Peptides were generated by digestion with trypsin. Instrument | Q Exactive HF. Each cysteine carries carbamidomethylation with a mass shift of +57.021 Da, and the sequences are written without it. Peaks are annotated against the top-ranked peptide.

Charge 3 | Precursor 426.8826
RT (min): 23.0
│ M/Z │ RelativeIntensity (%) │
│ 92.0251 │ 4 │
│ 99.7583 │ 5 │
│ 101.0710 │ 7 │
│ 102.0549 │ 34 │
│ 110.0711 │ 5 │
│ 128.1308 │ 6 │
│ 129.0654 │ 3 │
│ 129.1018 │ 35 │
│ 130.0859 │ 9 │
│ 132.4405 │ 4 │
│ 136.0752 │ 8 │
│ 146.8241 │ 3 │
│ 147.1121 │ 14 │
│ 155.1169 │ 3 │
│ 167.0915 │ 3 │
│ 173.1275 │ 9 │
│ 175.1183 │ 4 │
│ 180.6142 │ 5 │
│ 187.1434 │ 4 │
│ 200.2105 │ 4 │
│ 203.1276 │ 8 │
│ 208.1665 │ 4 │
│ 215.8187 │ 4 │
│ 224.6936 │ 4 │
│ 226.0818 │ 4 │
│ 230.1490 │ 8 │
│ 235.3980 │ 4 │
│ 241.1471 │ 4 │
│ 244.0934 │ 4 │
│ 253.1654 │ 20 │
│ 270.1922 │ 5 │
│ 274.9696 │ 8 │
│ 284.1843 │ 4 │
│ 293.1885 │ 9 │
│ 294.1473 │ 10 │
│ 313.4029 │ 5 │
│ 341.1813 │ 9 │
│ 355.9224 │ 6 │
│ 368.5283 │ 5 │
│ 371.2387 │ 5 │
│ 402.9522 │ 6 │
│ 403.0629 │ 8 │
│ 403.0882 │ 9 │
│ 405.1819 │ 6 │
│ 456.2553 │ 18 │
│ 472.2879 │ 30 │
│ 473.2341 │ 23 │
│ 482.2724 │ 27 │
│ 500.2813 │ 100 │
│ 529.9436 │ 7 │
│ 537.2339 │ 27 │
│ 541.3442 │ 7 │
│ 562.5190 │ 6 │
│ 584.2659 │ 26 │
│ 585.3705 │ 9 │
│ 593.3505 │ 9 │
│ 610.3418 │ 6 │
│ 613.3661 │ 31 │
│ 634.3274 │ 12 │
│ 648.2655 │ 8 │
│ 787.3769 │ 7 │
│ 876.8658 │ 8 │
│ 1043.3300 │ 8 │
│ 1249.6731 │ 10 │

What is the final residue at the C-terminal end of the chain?
K, that is, lysine.

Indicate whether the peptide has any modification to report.
Modified: yes (oxidation on M9).

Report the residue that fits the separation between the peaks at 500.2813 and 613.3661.
The residue matching the gap of 113.0848 is leucine or isoleucine (L/I), residue mass 113.0841.

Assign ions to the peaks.
147.1121 -> y1 +K, 294.1473 -> y2 +M[+15.9949], 537.2339 -> y4 +NE, 270.1922 -> b2 +LR, 500.2813 -> b4 +ET, 613.3661 -> b5 +L, 129.1018 -> y1-H2O, 130.0859 -> y1-NH3, 230.1490 -> y2-CH4SO, 405.1819 -> y3-H2O, 473.2341 -> y4-CH4SO, 648.2655 -> y5-H2O, 253.1654 -> b2-NH3, 482.2724 -> b4-H2O, 371.2387 -> a3, 472.2879 -> a4, 585.3705 -> a5, 102.0549 -> imm. E

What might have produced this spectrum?
LRETLENEM[+15.9949]K - almost certain, 99%

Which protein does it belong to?
VPS13C protein, putative (A0A5K4EB16), residues 1170 to 1179; number of other genes with the same peptide: 2.

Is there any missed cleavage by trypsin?
No cut occurred after R2, so the count is 1.